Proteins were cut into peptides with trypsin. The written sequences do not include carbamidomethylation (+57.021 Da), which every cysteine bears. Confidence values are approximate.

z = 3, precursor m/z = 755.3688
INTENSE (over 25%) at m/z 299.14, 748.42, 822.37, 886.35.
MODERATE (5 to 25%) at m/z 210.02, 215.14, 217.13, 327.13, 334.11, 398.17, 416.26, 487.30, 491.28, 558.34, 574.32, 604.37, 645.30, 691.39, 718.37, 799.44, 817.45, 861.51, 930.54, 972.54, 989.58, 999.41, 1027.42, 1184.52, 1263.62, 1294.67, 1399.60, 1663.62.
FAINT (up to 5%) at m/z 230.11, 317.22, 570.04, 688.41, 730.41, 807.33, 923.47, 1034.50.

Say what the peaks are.
- y3, 317.22
- y5, 491.28
- y6, 604.37
- y7, 691.39
- y8, 748.42
- y9, 861.51
- y10, 989.58
- b2, 327.13
- b3, 398.17
- b6, 807.33
- b8, 1027.42
- y8-H2O, 730.41
- y10-NH3, 972.54
- a2, 299.14
- int TQ, 230.11

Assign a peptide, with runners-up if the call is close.
YYAFFDYGFTQLGSLSSAVK (99%)